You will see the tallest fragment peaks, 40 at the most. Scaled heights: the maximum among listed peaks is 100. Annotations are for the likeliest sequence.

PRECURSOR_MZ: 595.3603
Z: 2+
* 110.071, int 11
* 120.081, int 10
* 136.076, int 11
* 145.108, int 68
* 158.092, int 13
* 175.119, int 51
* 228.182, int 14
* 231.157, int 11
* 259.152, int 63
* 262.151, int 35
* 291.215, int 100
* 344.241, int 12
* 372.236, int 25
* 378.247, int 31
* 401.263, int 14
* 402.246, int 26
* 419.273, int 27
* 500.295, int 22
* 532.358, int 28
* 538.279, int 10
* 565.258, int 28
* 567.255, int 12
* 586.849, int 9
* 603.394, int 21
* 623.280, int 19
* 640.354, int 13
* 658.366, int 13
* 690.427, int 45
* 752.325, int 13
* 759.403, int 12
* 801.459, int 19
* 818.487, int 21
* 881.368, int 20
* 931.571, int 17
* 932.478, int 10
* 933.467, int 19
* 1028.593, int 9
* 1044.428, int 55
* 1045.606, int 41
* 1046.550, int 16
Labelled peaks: 291.22 is y1 +K[iTRAQ4plex], 419.27 is y2 +Q, 532.36 is y3 +L, 603.39 is y4 +A, 690.43 is y5 +S, 818.49 is y6 +Q, 931.57 is y7 +I, 259.15 is b1 +[iTRAQ4plex]-N, 372.24 is b2 +I, 500.30 is b3 +Q, 658.37 is b5 +SA, 401.26 is y2-H2O, 402.25 is y2-NH3, 801.46 is y6-NH3, 640.35 is b5-H2O, 231.16 is a1, 344.24 is a2, 586.85 is precursor-NH3++, 145.11 is whole tag
Proposed sequence: [iTRAQ4plex]-NIQSALQK[iTRAQ4plex] (0.99)
Formula: C46[13C]6H92N14[15N]2O15 | Share of listed intensity explained: 56% | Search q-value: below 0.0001 | Protein: Tripartite motif-containing protein 42 (Trim42, Q9D2H5) | Residues: 714-721 | Species: Mus musculus | Observed mass: 1188.706 Da

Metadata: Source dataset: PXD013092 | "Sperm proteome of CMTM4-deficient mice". The biological material was derived from Mus musculus. The sample: material: sperm; itraq mix: Cmtm4 knockout and wild type. The digest was prepared with trypsin. Measured on Q Exactive.